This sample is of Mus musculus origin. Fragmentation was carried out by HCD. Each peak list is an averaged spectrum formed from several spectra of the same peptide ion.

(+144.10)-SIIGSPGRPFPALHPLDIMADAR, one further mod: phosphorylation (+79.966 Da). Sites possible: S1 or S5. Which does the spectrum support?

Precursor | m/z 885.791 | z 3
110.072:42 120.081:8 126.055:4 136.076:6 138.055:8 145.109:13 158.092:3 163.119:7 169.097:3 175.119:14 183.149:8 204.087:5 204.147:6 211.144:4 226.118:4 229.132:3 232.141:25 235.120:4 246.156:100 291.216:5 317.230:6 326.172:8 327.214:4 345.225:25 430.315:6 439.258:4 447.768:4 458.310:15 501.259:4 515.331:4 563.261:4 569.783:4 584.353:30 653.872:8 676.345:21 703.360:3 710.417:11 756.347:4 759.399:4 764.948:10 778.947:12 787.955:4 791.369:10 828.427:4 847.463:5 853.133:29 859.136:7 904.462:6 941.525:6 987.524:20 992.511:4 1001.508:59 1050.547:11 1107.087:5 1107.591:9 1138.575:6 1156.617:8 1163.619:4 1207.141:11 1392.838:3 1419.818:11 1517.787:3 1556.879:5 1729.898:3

The peptide is (+144.10)-SIIGS(+79.97)PGRPFPALHPLDIMADAR, with the modification on S5. Putting the modification on S5 matches b1 at 232.141, b2 at 345.225 and b3 at 458.310; putting it on S1 does not.

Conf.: firm
Ions assigned: 110.07: immonium H, 120.08: immonium F, 145.11: intact tag, 158.09: y1-NH3, 169.10: internal PA, 175.12: y1, 183.15: internal PL-CO, 204.15: a1, 211.14: internal PL, 229.13: y2-NH3, 232.14: b1, 235.12: internal HP, 246.16: y2, 317.23: a2, 326.17: internal PLD, 327.21: b2-H2O, 345.23: b2, 430.32: a3, 439.26: internal PLDI, 447.77: b8-H3PO4(2+), 458.31: b3, 501.26: y9(2+), 515.33: b4, 563.26: y5, 569.78: y10(2+), 584.35: b5-H3PO4, 653.87: b12-H3PO4(2+), 676.35: y6, 710.42: b13-H3PO4(2+), 759.40: b13(2+), 778.95: b14-H3PO4(2+), 791.37: y7, 853.13: precursor-H3PO4(3+), 904.46: y8, 941.53: b17-H3PO4(2+), 987.52: y18(2+), 992.51: b8, 1001.51: y9, 1050.55: y20-H3PO4(2+), 1107.09: y21-H3PO4(2+), 1107.59: y21-H3PO4(2+) isotope, 1138.58: y10, 1156.62: b21-H3PO4(2+), 1163.62: y22-H3PO4(2+), 1419.82: b13-H3PO4, 1517.79: b13, 1556.88: b14-H3PO4